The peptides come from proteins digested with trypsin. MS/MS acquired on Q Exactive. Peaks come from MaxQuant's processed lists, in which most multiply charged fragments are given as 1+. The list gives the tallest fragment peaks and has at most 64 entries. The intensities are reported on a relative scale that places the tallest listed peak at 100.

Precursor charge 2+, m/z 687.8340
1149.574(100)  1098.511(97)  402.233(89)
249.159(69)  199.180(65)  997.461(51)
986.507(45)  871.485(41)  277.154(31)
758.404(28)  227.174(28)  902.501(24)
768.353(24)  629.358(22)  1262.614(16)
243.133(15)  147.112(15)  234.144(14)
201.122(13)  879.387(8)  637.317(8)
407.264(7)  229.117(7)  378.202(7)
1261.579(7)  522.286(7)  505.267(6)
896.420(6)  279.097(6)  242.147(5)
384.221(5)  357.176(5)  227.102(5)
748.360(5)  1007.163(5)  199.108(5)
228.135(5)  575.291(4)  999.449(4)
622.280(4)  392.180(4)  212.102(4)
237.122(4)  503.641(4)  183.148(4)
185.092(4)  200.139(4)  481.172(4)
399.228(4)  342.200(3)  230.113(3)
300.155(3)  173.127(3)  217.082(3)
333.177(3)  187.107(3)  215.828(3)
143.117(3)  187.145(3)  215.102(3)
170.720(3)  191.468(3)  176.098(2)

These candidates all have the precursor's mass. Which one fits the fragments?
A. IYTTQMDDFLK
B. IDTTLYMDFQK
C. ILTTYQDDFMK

Choice A (IYTTQMDDFLK).

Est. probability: 99%
Ions assigned: 1098.51 y9 | 249.16 a2 | 997.46 y8 | 277.15 b2 | 768.35 y6 | 147.11 y1 | 879.39 y7-NH3 | 637.32 y5 | 407.26 y3 | 378.20 b3 | 1261.58 y10 | 522.29 y4 | 505.27 y4-NH3 | 896.42 y7 | 622.28 y10-H2O^2+